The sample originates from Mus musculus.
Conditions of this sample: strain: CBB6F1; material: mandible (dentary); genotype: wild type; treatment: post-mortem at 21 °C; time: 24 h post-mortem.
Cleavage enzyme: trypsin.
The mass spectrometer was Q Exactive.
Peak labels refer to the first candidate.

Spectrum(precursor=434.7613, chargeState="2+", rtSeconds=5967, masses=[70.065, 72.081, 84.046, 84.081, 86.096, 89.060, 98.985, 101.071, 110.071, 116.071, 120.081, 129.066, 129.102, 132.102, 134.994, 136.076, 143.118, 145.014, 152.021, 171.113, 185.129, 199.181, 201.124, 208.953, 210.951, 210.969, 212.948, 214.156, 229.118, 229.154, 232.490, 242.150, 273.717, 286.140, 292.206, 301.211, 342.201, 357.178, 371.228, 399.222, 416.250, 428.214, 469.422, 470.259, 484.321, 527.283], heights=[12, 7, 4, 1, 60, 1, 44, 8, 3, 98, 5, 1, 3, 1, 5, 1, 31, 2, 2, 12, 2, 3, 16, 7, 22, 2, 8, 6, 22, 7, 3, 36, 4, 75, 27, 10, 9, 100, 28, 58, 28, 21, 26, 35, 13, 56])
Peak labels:
116.071,y1
229.154,y2
171.113,b2
286.140,b3
399.222,b4
527.283,b5
143.118,a2
371.228,a4
201.124,int DL-CO
214.156,int LQ-CO
229.118,int DL
242.150,int LQ
357.178,int DLQ
470.259,int DLQI
70.065,imm(P)
72.081,imm(V)
84.046,imm(Q-NH3)
86.096,imm(L/I)
101.071,imm(Q)
Sequence: AVDLQILP [confident]
Mods: none; Mass error: +1.7 ppm; Intensity explained: 72%; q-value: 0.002; Species: Mus musculus; Residues whose order the peaks leave open: A1-V2